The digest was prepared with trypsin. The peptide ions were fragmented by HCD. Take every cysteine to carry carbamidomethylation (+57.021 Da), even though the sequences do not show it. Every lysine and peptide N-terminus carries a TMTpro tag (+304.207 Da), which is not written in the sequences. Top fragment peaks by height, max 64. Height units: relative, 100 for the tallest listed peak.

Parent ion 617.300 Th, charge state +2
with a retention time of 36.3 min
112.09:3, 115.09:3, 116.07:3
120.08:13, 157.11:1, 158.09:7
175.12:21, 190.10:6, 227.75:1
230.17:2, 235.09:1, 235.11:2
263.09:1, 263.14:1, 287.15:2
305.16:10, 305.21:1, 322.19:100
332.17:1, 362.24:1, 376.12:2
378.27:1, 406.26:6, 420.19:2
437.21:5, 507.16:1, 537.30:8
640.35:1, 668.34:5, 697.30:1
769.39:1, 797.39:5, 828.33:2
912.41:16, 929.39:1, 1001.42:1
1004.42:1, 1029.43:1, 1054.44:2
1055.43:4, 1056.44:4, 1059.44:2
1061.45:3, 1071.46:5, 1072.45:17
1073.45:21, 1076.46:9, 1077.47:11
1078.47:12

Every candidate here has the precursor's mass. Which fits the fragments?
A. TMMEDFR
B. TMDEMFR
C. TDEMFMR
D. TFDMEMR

A
Matches (b and y ions) = 10 for A, 7 for B, 3 for C and 3 for D.

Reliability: 99%
What each peak is: 175.12 -> y1 | 322.19 -> y2 | 437.21 -> y3 | 697.30 -> y5 | 828.33 -> y6 | 406.26 -> b1 | 537.30 -> b2 | 668.34 -> b3 | 797.39 -> b4 | 912.41 -> b5 | 157.11 -> y1-18 | 158.09 -> y1-17 | 305.16 -> y2-17 | 420.19 -> y3-17 | 378.27 -> a1 | 640.35 -> a3 | 769.39 -> a4 | 235.09 -> internal MM-28 | 263.09 -> internal MM | 376.12 -> internal MED | 507.16 -> internal MMED | 112.09 -> imm(R-17) | 120.08 -> imm(F) | 305.21 -> tag ion